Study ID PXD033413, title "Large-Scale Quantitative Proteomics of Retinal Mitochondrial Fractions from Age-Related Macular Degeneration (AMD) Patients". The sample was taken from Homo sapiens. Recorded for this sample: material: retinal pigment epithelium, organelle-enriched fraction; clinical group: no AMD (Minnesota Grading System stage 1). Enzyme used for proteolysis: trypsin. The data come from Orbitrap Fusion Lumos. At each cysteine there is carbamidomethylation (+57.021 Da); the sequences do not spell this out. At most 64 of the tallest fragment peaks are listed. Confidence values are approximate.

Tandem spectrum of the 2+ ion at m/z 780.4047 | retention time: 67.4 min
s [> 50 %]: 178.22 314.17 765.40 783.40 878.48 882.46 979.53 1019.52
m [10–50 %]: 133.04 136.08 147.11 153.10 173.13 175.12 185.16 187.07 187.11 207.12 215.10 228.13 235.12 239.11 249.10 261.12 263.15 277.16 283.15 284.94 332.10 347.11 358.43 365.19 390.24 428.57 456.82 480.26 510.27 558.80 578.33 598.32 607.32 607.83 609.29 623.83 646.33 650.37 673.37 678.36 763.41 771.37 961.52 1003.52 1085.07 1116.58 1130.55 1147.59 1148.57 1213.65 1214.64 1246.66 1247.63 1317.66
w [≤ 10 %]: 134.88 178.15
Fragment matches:
175.12 → y(1)
646.33 → y(6)
783.40 → y(7)
882.46 → y(8)
1019.52 → y(9)
510.27 → y(9)++
1147.59 → y(10)
1246.66 → y(11)
623.83 → y(11)++
673.37 → y(12)++
215.10 → b(2)
314.17 → b(3)
678.36 → b(6)
1130.55 → y(10)-NH3
187.11 → a(2)
228.13 → int GLG
Proposed peptides:
1) DVVVQHVHFD[-18.0106]GLGR | high, 85%
Modified residues: dehydration on D10; Cleavages seen: 8 of 13; Species: Homo sapiens; Neutral mass: 1558.795 Da; Stretches of unproven order: D1-V2, F9-G13